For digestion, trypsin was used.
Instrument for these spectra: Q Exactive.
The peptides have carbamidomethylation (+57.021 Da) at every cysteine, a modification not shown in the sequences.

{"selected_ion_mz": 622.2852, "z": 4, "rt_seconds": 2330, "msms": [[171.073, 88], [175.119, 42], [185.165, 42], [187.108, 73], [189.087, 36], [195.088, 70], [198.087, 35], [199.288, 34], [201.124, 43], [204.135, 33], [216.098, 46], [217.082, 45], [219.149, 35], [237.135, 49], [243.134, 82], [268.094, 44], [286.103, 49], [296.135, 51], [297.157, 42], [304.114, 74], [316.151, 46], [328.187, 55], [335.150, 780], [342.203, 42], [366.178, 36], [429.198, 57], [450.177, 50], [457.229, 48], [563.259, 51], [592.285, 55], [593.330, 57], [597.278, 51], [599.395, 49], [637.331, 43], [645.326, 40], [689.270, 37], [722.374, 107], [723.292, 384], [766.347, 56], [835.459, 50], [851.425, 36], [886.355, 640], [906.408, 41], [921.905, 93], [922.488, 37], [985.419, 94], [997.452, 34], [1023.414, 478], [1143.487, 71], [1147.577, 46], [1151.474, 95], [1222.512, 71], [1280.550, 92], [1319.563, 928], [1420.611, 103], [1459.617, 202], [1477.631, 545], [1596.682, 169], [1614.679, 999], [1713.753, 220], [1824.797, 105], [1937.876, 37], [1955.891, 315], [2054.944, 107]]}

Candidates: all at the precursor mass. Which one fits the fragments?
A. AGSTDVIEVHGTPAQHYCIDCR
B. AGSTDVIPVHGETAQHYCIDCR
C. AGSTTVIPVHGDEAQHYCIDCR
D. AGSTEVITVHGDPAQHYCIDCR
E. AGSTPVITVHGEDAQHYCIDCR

The answer is A, AGSTDVIEVHGTPAQHYCIDCR. A count of matched b and y ions gives 18 for A, 13 for B, 11 for C, 11 for D and 10 for E.

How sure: very strong
Fragment assignments:
y13	1614.679
y10	1319.563
y2	335.150
y6	886.355
y12	1477.631
y7	1023.414
y5	723.292
y16	1955.891
y14	1713.753
y12-18	1459.617
y13-18	1596.682
y17	2054.944
y15-18	1824.797
y11	1420.611
y8	1151.474
y15^2+	921.905
internal IE	243.134
internal STD	304.114
y9	1222.512
internal HG	195.088
internal DVI	328.187
internal HGT	296.135
y4	563.259
internal PAQHY	597.278
y3	450.177
internal STD-18	286.103
internal VH	237.135
internal DVIE	457.229
b3	216.098
internal TDV	316.151
internal TD	217.082
y1	175.119
internal VIE	342.203
internal PAQ	297.157
y16-18	1937.876
internal ST	189.087
internal EVH	366.178
b3-18	198.087